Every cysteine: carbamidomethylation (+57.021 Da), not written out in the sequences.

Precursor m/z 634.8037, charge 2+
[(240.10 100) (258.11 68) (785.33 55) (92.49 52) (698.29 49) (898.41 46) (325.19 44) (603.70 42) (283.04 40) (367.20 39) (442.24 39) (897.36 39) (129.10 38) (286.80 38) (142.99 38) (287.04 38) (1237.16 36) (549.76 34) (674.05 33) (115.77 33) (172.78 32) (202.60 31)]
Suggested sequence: EQILSSEDYGK (confidence 0.99)
Mods: none
Formula: C54H85N13O22
Theoretical neutral mass: 1267.5932 Da
Error: -0.3 ppm
Protein match: Spectrin beta chain (SPTBN1, A0A671WI59)
Protein positions: 686-696
Observed mass: 1267.593 Da
Residues the ladder does not order: E1-Q2, S6-D8, Y9-K11
Marked peaks:
[(240.10 100) [b2-18] (258.11 68) [b2] (785.33 55) [y7] (92.49 52) [unassigned] (698.29 49) [y6] (898.41 46) [y8] (325.19 44) [unassigned] (603.70 42) [unassigned] (283.04 40) [unassigned] (367.20 39) [y3] (442.24 39) [unassigned] (897.36 39) [unassigned] (129.10 38) [y1-18] (286.80 38) [unassigned] (142.99 38) [unassigned] (287.04 38) [unassigned] (1237.16 36) [unassigned] (549.76 34) [unassigned] (674.05 33) [unassigned] (115.77 33) [unassigned] (172.78 32) [unassigned] (202.60 31) [unassigned]]

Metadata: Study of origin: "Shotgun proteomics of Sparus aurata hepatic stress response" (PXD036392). The sample was prepared from Sparus aurata. Sample details: material: liver; trial: hypoxia; time: 48 h. enzyme=trypsin. Instrument of acquisition: Q Exactive.